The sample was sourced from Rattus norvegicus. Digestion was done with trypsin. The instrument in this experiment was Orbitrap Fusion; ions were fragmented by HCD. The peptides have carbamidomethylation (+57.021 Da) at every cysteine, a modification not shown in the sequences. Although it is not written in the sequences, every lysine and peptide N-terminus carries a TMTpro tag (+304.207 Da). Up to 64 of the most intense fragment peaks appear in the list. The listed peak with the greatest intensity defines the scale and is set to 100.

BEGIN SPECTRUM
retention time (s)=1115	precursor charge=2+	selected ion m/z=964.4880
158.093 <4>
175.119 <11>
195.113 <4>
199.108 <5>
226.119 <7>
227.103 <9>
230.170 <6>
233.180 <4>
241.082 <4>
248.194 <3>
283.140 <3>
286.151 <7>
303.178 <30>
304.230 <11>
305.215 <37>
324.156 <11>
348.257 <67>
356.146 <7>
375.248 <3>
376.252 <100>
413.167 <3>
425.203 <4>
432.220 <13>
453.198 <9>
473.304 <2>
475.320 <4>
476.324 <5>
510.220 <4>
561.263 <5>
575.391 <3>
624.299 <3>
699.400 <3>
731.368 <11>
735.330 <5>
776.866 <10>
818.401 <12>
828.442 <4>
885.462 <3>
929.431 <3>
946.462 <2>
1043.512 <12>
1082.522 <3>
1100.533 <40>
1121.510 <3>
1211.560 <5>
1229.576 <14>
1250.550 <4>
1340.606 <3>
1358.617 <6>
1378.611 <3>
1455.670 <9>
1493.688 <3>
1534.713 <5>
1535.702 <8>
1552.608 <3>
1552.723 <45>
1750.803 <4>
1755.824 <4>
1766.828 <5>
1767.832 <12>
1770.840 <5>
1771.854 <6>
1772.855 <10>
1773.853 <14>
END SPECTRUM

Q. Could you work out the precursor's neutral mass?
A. With 1.00728 as the proton mass, (m/z − 1.00728) × 2 = 1926.961 Da.

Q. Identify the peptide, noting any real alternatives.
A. APPEEGPQSGLEEQR [high, 99%]

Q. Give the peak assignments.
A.
- y1-17, 158.093
- y1, 175.119
- internal-PP, 195.113
- internal-PE-28, 199.108
- internal-PQ, 226.119
- internal-PE, 227.103
- internal-GPQ, 283.140
- y2-17, 286.151
- y2, 303.178
- tag ion, 305.215
- internal-PPE, 324.156
- a1, 348.257
- internal-PEE, 356.146
- b1, 376.252
- internal-PEEG, 413.167
- y3, 432.220
- internal-PPEE, 453.198
- b2, 473.304
- internal-PPEEG, 510.220
- y4, 561.263
- b4, 699.400
- y6, 731.368
- y14(2+), 776.866
- y7, 818.401
- b5, 828.442
- b6, 885.462
- y8-17, 929.431
- y8, 946.462
- y9, 1043.512
- y10-18, 1082.522
- y10, 1100.533
- y11-18, 1211.560
- y11, 1229.576
- y12-18, 1340.606
- y12, 1358.617
- y13, 1455.670
- y14-18, 1534.713
- y14-17, 1535.702
- y14, 1552.723

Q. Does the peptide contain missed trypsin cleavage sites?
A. Count: 0.

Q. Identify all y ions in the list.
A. y1, y2, y3, y4, y6, y7, y8, y9, y10, y11, y12, y13 and y14.

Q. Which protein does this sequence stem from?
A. Capping protein inhibiting regulator of actin dynamics (Cracd, A0ABK0LCY4), residues 295 to 309.